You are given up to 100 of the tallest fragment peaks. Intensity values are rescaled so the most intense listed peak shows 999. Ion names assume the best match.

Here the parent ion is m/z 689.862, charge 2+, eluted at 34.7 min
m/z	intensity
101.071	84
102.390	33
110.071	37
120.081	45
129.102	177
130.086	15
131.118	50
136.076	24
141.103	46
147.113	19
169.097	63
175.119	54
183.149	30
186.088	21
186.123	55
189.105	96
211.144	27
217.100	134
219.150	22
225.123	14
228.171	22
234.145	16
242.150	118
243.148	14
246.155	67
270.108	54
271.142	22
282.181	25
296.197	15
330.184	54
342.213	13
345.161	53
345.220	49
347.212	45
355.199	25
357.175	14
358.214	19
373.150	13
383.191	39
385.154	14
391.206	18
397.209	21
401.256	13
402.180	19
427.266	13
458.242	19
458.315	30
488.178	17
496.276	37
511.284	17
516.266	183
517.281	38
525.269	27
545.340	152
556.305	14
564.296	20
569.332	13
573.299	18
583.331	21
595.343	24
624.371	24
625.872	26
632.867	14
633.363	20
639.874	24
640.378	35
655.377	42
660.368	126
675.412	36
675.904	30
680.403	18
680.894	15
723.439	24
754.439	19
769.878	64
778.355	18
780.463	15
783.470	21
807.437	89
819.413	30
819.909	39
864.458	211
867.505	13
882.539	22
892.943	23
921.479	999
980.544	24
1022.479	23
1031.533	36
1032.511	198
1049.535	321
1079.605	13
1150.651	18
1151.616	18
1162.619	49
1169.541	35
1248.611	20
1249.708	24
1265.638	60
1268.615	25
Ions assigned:
Q immonium	101.071
F immonium	120.081
y1	175.119
int QG	186.088
a2	189.105
b2	217.100
int IQ	242.150
y2	246.155
b3	330.184
int CIQ	345.161
y3	345.220
int CIQG	402.180
b4	458.242
y10-H2O++	516.266
y10++	525.269
y5	545.340
y11-NH3++	573.299
y6	660.368
y7	807.437
y8	864.458
y9	921.479
y10-H2O	1031.533
y10-NH3	1032.511
y10	1049.535
y11	1162.619
y12-NH3	1248.611
y12	1265.638
Rank 1: LCIQGGFDSLVAR 99%
Formula: C60H99N17O18S; Calculated monoisotopic mass: 1377.7075 Da; Matched intensity: 62%; Bond coverage: 11 of 12; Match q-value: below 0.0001; From protein: Uncharacterized protein (Amuc_0362, B2UMZ5); Protein positions: 19-31; Neutral mass: 1377.709 Da; Stretches of unproven order: S9-L10
Another precursor seems to contribute: APIFVGGGVVFGPRPCDYSK, charge 3, m/z 689.35; its peaks: y1 147.113, b2 169.097, y2 234.145, b3 282.181, y3 397.209, y10 1169.541, y11 1268.615

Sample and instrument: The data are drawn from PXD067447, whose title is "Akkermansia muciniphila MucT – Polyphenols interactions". Biological source: Akkermansia muciniphila ATCC BAA-835. Experimental condition: strain: MucT (ATCC BAA-835); material: cells; medium: basal medium; treatment: vehicle control; time: 21 h. The enzyme used for digestion was trypsin. Instrument and fragmentation method: Orbitrap Exploris 480, HCD.